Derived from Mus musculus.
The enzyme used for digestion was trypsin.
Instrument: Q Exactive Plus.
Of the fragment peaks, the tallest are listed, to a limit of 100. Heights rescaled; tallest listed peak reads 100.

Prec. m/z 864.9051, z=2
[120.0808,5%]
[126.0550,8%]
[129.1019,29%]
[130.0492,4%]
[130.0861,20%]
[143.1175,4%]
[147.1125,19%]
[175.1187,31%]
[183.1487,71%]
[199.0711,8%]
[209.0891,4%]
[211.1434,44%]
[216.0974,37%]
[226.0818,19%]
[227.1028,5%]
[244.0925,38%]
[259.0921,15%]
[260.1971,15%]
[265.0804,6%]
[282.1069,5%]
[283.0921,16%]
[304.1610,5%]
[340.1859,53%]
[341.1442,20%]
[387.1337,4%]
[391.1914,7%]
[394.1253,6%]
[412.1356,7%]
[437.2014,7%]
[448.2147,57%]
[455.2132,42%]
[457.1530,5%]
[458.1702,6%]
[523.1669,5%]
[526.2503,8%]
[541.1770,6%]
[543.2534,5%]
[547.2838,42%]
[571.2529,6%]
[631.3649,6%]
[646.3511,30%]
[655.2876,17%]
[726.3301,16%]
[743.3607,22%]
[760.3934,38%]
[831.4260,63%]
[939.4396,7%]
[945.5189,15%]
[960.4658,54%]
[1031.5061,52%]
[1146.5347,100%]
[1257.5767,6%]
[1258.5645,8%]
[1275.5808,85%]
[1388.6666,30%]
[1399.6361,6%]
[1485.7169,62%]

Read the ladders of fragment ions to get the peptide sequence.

Neutral precursor mass: 1727.796 Da, from m/z 864.9051 at charge 2+.

Stepping through the y ions from the C-terminus, beginning from water plus a proton (19.018):
y1 175.1187: +156.1009 = R
y2 304.1610: +129.0423 = E
y3 391.1914: +87.0304 = S
y4 448.2147: +57.0233 = G
y5 547.2838: +99.0691 = V
y6 646.3511: +99.0673 = V
y7 760.3934: +114.0423 = N
y8 831.4260: +71.0326 = A
y9 960.4658: +129.0398 = E
y10 1031.5061: +71.0403 = A
y11 1146.5347: +115.0286 = D
y12 1275.5808: +129.0461 = E
y13 1388.6666: +113.0858 = L/I
y14 1485.7169: +97.0503 = P
Difference between MH+ and the last y ion: 243.09 = possibly D + Q, or E + N, or G + W (order not shown)

b ladder (N-terminus first), start = proton (1.007):
b2 244.0925: +243.0852 = possibly D + Q, or E + N, or G + W (order not shown)
b3 341.1442: +97.0517 = P

Sequence with mass gaps: [gap 243.0852]PLEDAEANVVGSER. Leu and Ile weigh the same, so both are written L.

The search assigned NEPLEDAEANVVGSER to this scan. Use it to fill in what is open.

- NE: calculated 243.086, observed 243.0852
Total: 1727.796 Da calculated, 1727.796 Da from the precursor.

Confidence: confident
Identified fragments: 1146.5347 y11; 1275.5808 y12; 183.1487 internal PL-CO; 831.4260 y8; 1485.7169 y14; 448.2147 y4; 960.4658 y9; 340.1859 internal EPL; 1031.5061 y10; 211.1434 internal PL; 455.2132 internal PLED; 547.2838 y5; 244.0925 b2; 760.3934 y7; 216.0974 a2; 175.1187 y1; 646.3511 y6; 1388.6666 y13; 743.3607 y14++; 341.1442 b3; 226.0818 b2-H2O; 655.2876 internal PLEDAE; 526.2503 internal PLEDA; 1258.5645 y12-NH3; 437.2014 b4-NH3; 391.1914 y3; 1257.5767 y12-H2O; 227.1028 internal EP; 304.1610 y2